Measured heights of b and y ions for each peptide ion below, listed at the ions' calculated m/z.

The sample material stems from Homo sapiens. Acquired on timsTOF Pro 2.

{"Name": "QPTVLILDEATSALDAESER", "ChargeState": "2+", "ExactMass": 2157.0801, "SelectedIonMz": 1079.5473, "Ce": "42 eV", "peak_mz": [304.162, 391.194, 520.236, 539.319, 591.273, 652.403, 706.300, 765.487, 819.384, 890.421, 977.453, 1009.556, 1078.501, 1080.594, 1149.538, 1278.581, 1393.608, 1506.692], "RelativeIntensity": [65, 52, 82, 29, 100, 40, 52, 51, 88, 13, 55, 58, 31, 96, 88, 71, 26, 67], "label": ["y_2", "y_3", "y_4", "b_5", "y_5", "b_6", "y_6", "b_7", "y_7", "y_8", "y_9", "b_9", "y_10", "b_10", "y_11", "y_12", "y_13", "y_14"]}

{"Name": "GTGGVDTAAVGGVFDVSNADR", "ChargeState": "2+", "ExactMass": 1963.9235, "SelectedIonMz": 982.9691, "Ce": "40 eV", "peak_mz": [216.098, 273.119, 290.146, 361.183, 372.188, 475.226, 487.215, 562.258, 588.262, 659.299, 661.326, 730.337, 776.353, 829.405, 886.427, 923.422, 943.448, 1022.490, 1042.516, 1079.512, 1136.533, 1189.585, 1235.601, 1304.612, 1306.639, 1377.676, 1403.680, 1478.723, 1593.750, 1604.755], "RelativeIntensity": [8, 12, 20, 31, 44, 13, 50, 54, 41, 67, 45, 48, 36, 100, 25, 63, 10, 26, 14, 39, 100, 12, 15, 11, 26, 10, 14, 5, 13, 8], "label": ["b_3", "b_4", "y_2", "y_3", "b_5", "y_4", "b_6", "y_5", "b_7", "b_8", "y_6", "b_9", "y_7", "b_10", "b_11", "y_8", "b_12", "y_9", "b_13", "y_10", "y_11", "b_14", "y_12", "b_15", "y_13", "y_14", "b_16", "y_15", "y_16", "b_18"]}

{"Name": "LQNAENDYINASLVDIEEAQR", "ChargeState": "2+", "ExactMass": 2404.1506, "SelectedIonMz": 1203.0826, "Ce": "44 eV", "peak_mz": [374.215, 427.230, 503.257, 556.273, 632.300, 670.315, 785.342, 860.411, 959.479, 1061.490, 1072.563, 1159.595, 1175.533, 1230.632, 1246.570, 1344.675, 1545.754, 1620.823], "RelativeIntensity": [100, 81, 64, 52, 55, 40, 90, 25, 67, 88, 85, 86, 32, 48, 44, 62, 26, 29], "label": ["y_3", "b_4", "y_4", "b_5", "y_5", "b_6", "b_7", "y_7", "y_8", "b_9", "y_9", "y_10", "b_10", "y_11", "b_11", "y_12", "b_14", "y_14"]}

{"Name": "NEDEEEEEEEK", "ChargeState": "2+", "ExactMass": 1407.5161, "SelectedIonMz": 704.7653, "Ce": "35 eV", "peak_mz": [244.093, 359.120, 405.198, 488.162, 534.241, 663.283, 746.247, 792.326, 921.368, 1050.411, 1165.438], "RelativeIntensity": [82, 100, 68, 71, 74, 56, 32, 44, 57, 40, 37], "label": ["b_2", "b_3", "y_3", "b_4", "y_4", "y_5", "b_6", "y_6", "y_7", "y_8", "y_9"]}

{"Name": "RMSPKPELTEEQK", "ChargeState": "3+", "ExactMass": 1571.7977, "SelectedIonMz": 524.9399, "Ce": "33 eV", "peak_mz": [275.171, 349.194, 375.181, 472.234, 533.257, 585.303, 600.329, 634.304, 747.388, 826.424, 876.431, 973.484, 1040.556], "RelativeIntensity": [28, 100, 51, 80, 79, 66, 36, 51, 61, 69, 23, 57, 36], "label": ["y_2", "b_6++", "b_3", "b_4", "y_4", "b_10++", "b_5", "y_5", "y_6", "b_7", "y_7", "y_8", "b_9"]}

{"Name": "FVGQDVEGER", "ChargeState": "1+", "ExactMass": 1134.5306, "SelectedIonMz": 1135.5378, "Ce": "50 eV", "peak_mz": [361.183, 490.226, 547.251, 704.321, 961.426], "RelativeIntensity": [71, 100, 58, 42, 59], "label": ["y_3", "y_4", "b_5", "y_6", "b_9"]}

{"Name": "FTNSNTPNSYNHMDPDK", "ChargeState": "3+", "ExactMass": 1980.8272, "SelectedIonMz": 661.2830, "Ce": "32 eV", "peak_mz": [249.123, 359.193, 363.166, 371.663, 428.685, 450.198, 474.219, 510.216, 605.260, 659.280, 709.804, 742.319, 766.825, 810.341, 856.362, 867.363, 876.385, 918.368, 1019.425, 1106.457, 1220.500, 1418.600], "RelativeIntensity": [100, 80, 40, 65, 76, 16, 28, 62, 54, 71, 62, 31, 68, 41, 45, 83, 8, 48, 29, 58, 34, 8], "label": ["b_2", "y_3", "b_3", "y_6++", "y_7++", "b_4", "y_4", "y_8++", "y_5", "y_11++", "y_12++", "y_6", "y_13++", "y_14++", "y_7", "y_15++", "b_8", "b_16++", "y_8", "y_9", "y_10", "y_12"]}

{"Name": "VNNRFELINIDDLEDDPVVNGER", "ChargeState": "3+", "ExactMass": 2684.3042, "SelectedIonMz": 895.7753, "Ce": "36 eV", "peak_mz": [304.162, 361.183, 385.711, 437.233, 443.225, 475.226, 484.263, 493.775, 500.738, 550.796, 565.260, 574.294, 607.338, 621.802, 631.331, 664.852, 673.363, 679.315, 722.365, 736.829, 760.374, 770.416, 778.907, 843.428, 850.392, 873.458, 885.442, 900.942, 906.934, 958.455, 986.542, 1000.469, 1006.982, 1100.585, 1106.050, 1129.512, 1179.582, 1213.669, 1242.596, 1328.696, 1357.623, 1472.650, 1556.807], "RelativeIntensity": [36, 62, 75, 61, 46, 100, 47, 41, 54, 75, 59, 27, 33, 54, 35, 39, 32, 46, 75, 28, 37, 54, 57, 50, 39, 35, 36, 54, 37, 46, 64, 26, 43, 37, 53, 29, 58, 13, 32, 59, 33, 15, 55], "label": ["y_2", "y_3", "y_7++", "b_7++", "y_8++", "y_4", "b_4", "b_8++", "y_9++", "b_9++", "y_10++", "y_5", "b_10++", "y_11++", "b_5", "b_11++", "y_6", "y_12++", "b_12++", "y_13++", "b_6", "y_7", "b_13++", "b_14++", "y_15++", "b_7", "y_8", "b_15++", "y_16++", "b_16++", "b_8", "y_9", "b_17++", "b_9", "b_19++", "y_10", "y_20++", "b_10", "y_11", "b_11", "y_12", "y_13", "b_13"]}

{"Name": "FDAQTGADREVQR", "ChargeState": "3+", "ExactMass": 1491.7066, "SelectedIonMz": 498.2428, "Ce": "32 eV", "peak_mz": [303.178, 402.246, 437.230, 465.741, 531.289, 615.813, 673.326], "RelativeIntensity": [18, 44, 54, 75, 51, 76, 100], "label": ["y_2", "y_3", "y_7++", "y_8++", "y_4", "y_11++", "y_12++"]}

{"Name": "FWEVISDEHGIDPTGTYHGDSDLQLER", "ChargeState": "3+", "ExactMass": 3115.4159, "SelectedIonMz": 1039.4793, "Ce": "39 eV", "peak_mz": [334.155, 463.198, 545.304, 562.266, 585.281, 658.388, 666.813, 675.350, 717.336, 762.382, 844.897, 902.411, 958.953, 975.474, 987.464, 1032.496, 1042.971, 1120.514, 1143.510, 1169.555, 1178.028, 1221.544, 1278.086, 1392.141, 1428.643, 1490.687, 1688.787], "RelativeIntensity": [75, 26, 67, 70, 73, 37, 84, 71, 68, 79, 75, 99, 100, 42, 100, 42, 85, 24, 21, 35, 80, 35, 33, 63, 18, 90, 43], "label": ["b_2", "b_3", "y_4", "b_4", "y_10++", "y_5", "y_11++", "b_5", "y_12++", "b_6", "y_15++", "y_16++", "y_17++", "y_8", "y_18++", "y_9", "b_18++", "y_20++", "b_9", "y_10", "y_21++", "y_22++", "y_23++", "y_25++", "b_12", "y_13", "y_15"]}